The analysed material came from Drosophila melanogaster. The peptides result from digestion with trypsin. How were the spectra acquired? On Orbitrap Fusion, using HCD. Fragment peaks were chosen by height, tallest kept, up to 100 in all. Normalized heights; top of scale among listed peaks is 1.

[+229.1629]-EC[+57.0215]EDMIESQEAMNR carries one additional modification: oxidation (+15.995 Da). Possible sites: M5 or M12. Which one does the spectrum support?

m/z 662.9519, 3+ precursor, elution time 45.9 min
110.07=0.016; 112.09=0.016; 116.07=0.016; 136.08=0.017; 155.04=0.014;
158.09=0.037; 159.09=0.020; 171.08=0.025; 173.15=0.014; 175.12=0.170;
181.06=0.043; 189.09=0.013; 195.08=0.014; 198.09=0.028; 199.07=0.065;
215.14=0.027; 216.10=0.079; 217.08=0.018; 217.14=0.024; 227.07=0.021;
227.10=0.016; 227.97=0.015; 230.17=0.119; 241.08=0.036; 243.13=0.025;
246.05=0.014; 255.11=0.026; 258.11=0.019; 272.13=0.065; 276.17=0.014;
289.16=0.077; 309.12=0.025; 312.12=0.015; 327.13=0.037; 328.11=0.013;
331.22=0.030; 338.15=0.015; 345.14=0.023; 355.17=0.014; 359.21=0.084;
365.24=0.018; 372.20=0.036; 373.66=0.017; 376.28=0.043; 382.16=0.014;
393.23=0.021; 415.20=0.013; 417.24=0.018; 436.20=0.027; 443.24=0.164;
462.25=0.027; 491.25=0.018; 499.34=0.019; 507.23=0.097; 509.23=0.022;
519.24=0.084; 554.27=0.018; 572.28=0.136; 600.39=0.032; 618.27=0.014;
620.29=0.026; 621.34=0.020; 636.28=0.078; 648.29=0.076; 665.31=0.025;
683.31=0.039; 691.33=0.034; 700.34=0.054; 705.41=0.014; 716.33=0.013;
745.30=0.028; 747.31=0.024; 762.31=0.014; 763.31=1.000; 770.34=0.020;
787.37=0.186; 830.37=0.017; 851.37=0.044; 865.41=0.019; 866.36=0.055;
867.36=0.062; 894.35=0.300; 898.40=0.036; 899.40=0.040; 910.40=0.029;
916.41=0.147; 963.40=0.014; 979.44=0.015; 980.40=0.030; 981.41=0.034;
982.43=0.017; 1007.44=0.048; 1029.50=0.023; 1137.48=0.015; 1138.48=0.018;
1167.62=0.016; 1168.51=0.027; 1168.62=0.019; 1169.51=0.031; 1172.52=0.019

Ion(s) y4 at 507.23, y5 at 636.28 and b5 at 894.35: match for M12, no match for M5. The site of modification is M12; the peptide is [+229.1629]-EC[+57.0215]EDMIESQEAM[+15.9949]NR.

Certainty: very strong, 99%
Labelled peaks:
112.09	R-NH3 immonium
158.09	y1-NH3
175.12	y1
189.09	int ES-CO
198.09	int SQ-H2O
199.07	int ES-H2O
215.14	int IE-CO
216.10	int SQ
217.08	int ES
230.17	whole tag
243.13	int IE
258.11	int QE
272.13	y2-NH3
289.16	y2
327.13	int ESQ-H2O
331.22	a1
345.14	int ESQ
359.21	b1
372.20	y3-CH4SO
373.66	y6-H2O++
436.20	y3
443.24	y4-CH4SO
491.25	a2
507.23	y4
519.24	b2
572.28	y5-CH4SO
618.27	y5-H2O
620.29	a3
636.28	y5
648.29	b3
700.34	y6-CH4SO
745.30	b4-H2O
747.31	y6-NH3
763.31	b4
787.37	y7-CH4SO
851.37	y7
866.36	a5
894.35	b5
916.41	y8-CH4SO
979.44	a6
980.40	y8
981.41	y8 iso1
1007.44	b6
1029.50	y9-CH4SO